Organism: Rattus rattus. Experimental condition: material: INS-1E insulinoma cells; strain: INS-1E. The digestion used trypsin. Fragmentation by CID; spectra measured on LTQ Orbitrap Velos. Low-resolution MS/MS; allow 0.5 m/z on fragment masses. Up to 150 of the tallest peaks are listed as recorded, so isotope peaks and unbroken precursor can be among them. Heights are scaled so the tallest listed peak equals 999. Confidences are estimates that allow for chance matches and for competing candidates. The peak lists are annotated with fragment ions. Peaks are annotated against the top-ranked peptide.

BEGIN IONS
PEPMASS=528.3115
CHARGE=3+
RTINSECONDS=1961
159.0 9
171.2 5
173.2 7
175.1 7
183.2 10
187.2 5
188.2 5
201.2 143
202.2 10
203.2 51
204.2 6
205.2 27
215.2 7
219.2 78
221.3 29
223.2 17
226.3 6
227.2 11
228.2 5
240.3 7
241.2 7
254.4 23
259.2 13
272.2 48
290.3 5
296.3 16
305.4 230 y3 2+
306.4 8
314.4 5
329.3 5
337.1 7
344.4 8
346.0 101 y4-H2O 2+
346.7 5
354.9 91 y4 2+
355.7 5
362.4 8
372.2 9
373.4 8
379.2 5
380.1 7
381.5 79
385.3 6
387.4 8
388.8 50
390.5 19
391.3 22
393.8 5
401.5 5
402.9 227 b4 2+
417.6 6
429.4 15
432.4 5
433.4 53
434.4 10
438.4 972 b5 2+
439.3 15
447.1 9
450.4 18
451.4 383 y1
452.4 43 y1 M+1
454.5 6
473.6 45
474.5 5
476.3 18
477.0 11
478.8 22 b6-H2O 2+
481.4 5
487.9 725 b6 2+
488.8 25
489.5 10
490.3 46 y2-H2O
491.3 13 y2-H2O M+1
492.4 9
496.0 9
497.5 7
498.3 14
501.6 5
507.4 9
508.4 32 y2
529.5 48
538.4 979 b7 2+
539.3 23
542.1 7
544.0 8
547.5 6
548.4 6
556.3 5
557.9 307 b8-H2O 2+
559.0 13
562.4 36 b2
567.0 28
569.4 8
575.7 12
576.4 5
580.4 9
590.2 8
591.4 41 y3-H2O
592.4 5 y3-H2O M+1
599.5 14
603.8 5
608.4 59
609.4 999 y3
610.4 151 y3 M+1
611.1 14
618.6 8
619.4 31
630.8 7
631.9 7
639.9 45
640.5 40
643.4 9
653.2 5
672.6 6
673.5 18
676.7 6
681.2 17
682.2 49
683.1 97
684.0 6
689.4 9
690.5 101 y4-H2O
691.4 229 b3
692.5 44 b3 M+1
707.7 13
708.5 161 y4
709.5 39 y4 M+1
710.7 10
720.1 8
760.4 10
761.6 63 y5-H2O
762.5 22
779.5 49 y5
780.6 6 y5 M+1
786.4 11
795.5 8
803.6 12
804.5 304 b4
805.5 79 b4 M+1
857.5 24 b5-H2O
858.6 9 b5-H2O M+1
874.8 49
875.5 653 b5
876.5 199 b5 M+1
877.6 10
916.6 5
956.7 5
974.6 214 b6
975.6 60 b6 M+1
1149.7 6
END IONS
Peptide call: [iTRAQ8plex]-QEEIAVTGK[iTRAQ8plex], probability 0.99
Precursor error: -3.8 ppm
Explained intensity: 80%
Bond coverage: 7 of 8
Protein match: Deubiquitinating protein VCPIP1 (Vcpip1, Q8CF97)
Residues: 870-878
Observed mass: 1581.913 Da